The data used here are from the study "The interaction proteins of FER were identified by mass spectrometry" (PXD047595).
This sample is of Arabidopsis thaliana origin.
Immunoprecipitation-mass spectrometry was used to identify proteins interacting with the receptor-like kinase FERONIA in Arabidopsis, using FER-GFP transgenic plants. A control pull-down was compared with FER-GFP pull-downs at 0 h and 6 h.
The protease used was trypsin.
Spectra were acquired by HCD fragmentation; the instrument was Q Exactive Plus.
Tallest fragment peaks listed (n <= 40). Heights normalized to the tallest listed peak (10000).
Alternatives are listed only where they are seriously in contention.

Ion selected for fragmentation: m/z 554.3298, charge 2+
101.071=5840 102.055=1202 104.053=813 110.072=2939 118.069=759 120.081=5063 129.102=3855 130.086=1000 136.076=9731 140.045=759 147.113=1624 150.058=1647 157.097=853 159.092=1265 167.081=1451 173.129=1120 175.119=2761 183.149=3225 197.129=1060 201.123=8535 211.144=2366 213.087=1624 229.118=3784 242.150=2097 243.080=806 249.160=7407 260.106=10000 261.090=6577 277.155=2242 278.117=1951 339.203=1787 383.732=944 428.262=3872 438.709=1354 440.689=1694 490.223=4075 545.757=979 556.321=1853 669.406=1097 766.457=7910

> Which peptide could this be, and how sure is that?
DILPLQPVGR
Match probability: 0.99
Could also be: none found

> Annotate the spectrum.
101.071 (imm Q) | 175.119 (y1) | 201.123 (a2) | 229.118 (b2) | 339.203 (int PLQ) | 383.732 (y7^2) | 428.262 (y4) | 556.321 (y5) | 669.406 (y6) | 766.457 (y7)

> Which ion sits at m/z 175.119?
m/z: 175.119 | Ion: y1 | Description: the last residue (R), charge 1+

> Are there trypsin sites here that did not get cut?
The peptide contains none.

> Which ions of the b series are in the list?
b2.

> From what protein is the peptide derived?
Catalase-2 (CAT2, P25819), residues 296 to 305 (not unique: other genes encoding it, 9).